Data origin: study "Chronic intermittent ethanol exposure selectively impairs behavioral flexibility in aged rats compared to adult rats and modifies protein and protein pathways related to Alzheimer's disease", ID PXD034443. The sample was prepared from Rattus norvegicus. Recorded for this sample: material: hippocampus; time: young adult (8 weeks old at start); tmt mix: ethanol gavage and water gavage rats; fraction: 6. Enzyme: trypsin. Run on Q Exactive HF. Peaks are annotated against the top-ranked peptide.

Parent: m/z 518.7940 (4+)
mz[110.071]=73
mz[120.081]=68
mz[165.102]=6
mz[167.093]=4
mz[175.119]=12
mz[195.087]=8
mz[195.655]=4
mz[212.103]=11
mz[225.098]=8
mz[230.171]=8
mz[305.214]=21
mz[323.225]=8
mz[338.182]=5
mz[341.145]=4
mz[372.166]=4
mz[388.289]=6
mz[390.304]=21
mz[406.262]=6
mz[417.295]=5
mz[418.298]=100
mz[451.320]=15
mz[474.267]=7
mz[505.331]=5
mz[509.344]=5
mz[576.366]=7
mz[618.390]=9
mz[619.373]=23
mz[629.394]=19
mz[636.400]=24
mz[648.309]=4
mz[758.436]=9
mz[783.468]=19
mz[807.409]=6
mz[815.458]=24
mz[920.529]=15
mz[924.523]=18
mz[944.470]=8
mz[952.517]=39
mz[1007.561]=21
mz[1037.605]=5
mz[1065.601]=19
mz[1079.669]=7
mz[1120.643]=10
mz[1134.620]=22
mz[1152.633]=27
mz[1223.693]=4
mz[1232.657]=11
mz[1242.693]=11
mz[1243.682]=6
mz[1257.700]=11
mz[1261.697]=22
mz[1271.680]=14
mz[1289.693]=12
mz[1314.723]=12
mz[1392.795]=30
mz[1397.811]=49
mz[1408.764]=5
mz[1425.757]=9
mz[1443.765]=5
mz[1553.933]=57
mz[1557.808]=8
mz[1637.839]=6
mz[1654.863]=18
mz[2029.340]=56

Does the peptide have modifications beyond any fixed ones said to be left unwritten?
Yes, list a TMTpro tag on the N-terminus and a TMTpro tag on K13.

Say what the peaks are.
451.320 y1 +K[TMTpro] | 636.400 y3 +QG | 783.468 y4 +F | 920.529 y5 +H | 1007.561 y6 +S | 1120.643 y7 +I | 1257.700 y8 +H | 1314.723 y9 +G | 1443.765 y10 +E | 1557.808 y11 +N | 1654.863 y12 +P | 418.298 b1 +[TMTpro]-I | 629.394 b3 +PN | 758.436 b4 +E | 815.458 b5 +G | 952.517 b6 +H | 1065.601 b7 +I | 1152.633 b8 +S | 1289.693 b9 +H | 618.390 y3-H2O | 619.373 y3-NH3 | 1425.757 y10-H2O | 1637.839 y12-NH3 | 1134.620 b8-H2O | 1271.680 b9-H2O | 390.304 a1 | 924.523 a6 | 1037.605 a7 | 1261.697 a9 | 167.093 GH-CO internal | 195.087 GH internal | 212.103 PN internal | 225.098 SH internal | 338.182 HIS internal | 341.145 PNE internal | 372.166 SHF internal | 648.309 PNEGHI internal | 110.071 Imm-H | 120.081 Imm-F | 305.214 whole tag

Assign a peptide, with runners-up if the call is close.
[TMTpro]-IPNEGHISHFQGK[TMTpro]
Confidence: 99%